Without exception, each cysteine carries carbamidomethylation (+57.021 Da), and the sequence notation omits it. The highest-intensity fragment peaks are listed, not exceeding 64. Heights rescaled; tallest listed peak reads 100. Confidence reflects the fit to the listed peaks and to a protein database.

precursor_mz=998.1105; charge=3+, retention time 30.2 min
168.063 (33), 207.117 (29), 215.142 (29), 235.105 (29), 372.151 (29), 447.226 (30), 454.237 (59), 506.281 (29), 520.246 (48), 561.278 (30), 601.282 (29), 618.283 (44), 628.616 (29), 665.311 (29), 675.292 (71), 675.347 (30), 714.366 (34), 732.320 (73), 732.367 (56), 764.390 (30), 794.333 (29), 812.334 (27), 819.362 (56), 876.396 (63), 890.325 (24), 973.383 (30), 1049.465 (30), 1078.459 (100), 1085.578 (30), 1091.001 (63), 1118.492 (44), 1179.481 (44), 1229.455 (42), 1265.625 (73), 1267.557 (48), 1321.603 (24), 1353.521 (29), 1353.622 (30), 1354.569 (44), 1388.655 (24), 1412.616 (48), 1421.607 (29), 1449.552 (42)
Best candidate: AYGVEYEPNLEFLNSSTSDGSGGGGGGGASR (probable, 90%)
Mods: none
Molecular formula: C125H186N36O50
Mass error: -0.7 ppm
Intensity explained: 46%
Bond coverage: 12 of 30
Observed mass: 2991.310 Da
Order not fixed by the main ion series: A1-Y2, G3-E5, Y6-E7, P8-F12, L13-S16, S18-D19, G27-R31
Fragment ions: b2 at 235.11, y5 at 447.23, b5 at 520.25, y7 at 561.28, y8 at 618.28, y10 at 732.32, b7-H2O at 794.33, b7 at 812.33, y11 at 819.36, y12 at 876.40, y13-H2O at 973.38, y14 at 1078.46, y24++ at 1091.00, b10-H2O at 1118.49, y15 at 1179.48, b12 at 1412.62, y18-H2O at 1449.55

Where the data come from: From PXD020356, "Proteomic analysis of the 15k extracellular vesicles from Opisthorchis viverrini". The sample originates from Opisthorchis viverrini. Conditions of this sample: material: extracellular vesicles pelleting at 15,000 g (microvesicles); extract: EV cargo (luminal) proteins. The protease here was trypsin. Mass spectrometer used: TripleTOF 6600.